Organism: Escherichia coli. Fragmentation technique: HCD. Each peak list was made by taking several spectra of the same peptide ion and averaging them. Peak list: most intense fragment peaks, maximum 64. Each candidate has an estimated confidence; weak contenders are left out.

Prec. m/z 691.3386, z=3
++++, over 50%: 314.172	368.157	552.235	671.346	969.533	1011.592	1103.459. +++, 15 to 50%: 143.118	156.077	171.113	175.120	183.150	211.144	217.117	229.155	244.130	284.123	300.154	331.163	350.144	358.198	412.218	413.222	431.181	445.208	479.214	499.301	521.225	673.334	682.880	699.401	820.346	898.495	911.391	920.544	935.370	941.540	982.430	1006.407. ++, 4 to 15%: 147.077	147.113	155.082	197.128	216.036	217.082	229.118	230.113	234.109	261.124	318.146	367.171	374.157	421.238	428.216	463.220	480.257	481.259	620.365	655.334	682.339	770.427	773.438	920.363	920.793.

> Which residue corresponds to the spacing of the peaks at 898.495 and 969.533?
The gap equals 71.038 and corresponds to alanine (A), which has a residue mass of 71.037.

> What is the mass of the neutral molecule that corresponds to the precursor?
M = (m/z − 1.00728) × 3 = 2070.994 Da.

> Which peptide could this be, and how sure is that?
1. VRQAMIAAGAPADC[Carbamidomethyl]E[Dioxidation]PQVR (99%)

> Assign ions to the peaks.
m/z 175.120: y1
m/z 284.123: internal PAD
m/z 412.218: b8-H2O 2+
m/z 421.238: b8 2+
m/z 499.301: y4
m/z 552.235: y9 2+
m/z 699.401: b6
m/z 770.427: b7
m/z 820.346: y6
m/z 898.495: b9
m/z 935.370: y7
m/z 941.540: a10
m/z 969.533: b10
m/z 1006.407: y8
m/z 1103.459: y9

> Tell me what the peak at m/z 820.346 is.
What appears at m/z 820.346 is y6, namely the last 6 residues (CEPQVR), charge 1+.